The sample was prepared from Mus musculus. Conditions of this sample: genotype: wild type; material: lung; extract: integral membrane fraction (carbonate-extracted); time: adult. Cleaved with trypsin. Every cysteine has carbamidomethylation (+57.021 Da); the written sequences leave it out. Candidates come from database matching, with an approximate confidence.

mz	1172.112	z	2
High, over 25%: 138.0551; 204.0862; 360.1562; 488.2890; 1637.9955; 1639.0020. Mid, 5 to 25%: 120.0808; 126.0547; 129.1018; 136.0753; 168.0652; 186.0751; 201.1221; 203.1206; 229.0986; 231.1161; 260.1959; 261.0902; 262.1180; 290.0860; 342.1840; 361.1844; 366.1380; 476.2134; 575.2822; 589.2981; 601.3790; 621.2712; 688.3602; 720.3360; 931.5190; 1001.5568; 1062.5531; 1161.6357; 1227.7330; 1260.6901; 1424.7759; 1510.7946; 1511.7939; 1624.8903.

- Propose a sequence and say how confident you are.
  VMEVNFLSYVVMSTAALPMLK [secure, 99%]

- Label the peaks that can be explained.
  488.2890 is y4, 360.1562 is b3, 231.1161 is b2, 120.0808 is imm F, 1161.6357 is y11, 1511.7939 is y14 isotope, 203.1206 is a2, 1510.7946 is y14, 601.3790 is y5, 260.1959 is y2, 361.1844 is internal VNF, 931.5190 is y9, 1062.5531 is y10, 1260.6901 is y12, 261.0902 is internal ME, 136.0753 is imm Y, 262.1180 is internal NF, 342.1840 is internal LPM, 129.1018 is y1-H2O, 229.0986 is internal PM, 720.3360 is b6, 201.1221 is internal LS

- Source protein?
  11-beta-hydroxysteroid dehydrogenase 1 (Hsd11b1, P50172), residues 139 to 159.